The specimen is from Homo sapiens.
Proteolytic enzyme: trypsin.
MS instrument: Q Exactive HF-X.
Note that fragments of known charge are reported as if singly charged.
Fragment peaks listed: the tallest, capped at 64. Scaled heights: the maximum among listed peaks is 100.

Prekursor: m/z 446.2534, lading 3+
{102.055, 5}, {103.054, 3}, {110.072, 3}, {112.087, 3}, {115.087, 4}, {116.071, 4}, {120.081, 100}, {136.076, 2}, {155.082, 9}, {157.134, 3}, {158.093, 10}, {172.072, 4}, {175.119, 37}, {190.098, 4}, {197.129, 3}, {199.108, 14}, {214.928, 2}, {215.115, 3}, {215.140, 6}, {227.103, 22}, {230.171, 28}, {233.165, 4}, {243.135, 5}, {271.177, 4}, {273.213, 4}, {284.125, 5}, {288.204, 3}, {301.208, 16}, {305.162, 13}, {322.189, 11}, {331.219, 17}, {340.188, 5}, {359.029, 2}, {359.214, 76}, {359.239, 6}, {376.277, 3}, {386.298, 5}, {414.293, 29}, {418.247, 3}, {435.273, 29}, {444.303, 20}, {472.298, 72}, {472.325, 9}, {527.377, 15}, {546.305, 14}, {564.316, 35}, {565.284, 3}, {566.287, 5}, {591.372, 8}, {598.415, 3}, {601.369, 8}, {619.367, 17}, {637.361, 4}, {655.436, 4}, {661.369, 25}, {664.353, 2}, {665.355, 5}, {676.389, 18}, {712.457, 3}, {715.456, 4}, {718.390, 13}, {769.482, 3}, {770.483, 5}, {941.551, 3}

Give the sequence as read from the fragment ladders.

Given a precursor m/z of 446.2534 and a charge of 3+, the neutral mass equals 1335.738 Da.

In the y series, reading runs from the C-terminus and begins at water plus a proton (19.018):
y1 175.119: +156.101 = R
y2 322.189: +147.070 = F
y3 435.273: +113.084 = L/I
y4 564.316: +129.043 = E
y5 661.369: +97.053 = P
y6 718.390: +57.021 = G
Difference between MH+ and the last y ion: 618.36 = residues left unassigned

b ions read from the N-terminal end; the starting point is a proton (1.007):
b1 359.214: +358.207 = E with the terminal +229.16
b2 472.298: +113.084 = L/I
b3 619.367: +147.069 = F
b4 676.389: +57.022 = G

The matching peptide is (+229.16)-ELFGPELFR; 1335.739 Da is its calculated mass. Note that the steps do not separate L from I.

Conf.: almost certain
Ion assignments: imm E 102.055 | imm R-NH3 112.087 | imm F 120.081 | internal GP 155.082 | y1-NH3 158.093 | y1 175.119 | internal PE-CO 199.108 | internal EL-CO 215.140 | internal PE 227.103 | whole tag 230.171 | internal EL 243.135 | internal GPE 284.125 | y2-NH3 305.162 | y2 322.189 | a1 331.219 | internal PEL 340.188 | b1 359.214 | y3-NH3 418.247 | y3 435.273 | a2 444.303 | b2 472.298 | y4-H2O 546.305 | y4 564.316 | a3 591.372 | b3 619.367 | y5 661.369 | b4 676.389 | y6 718.390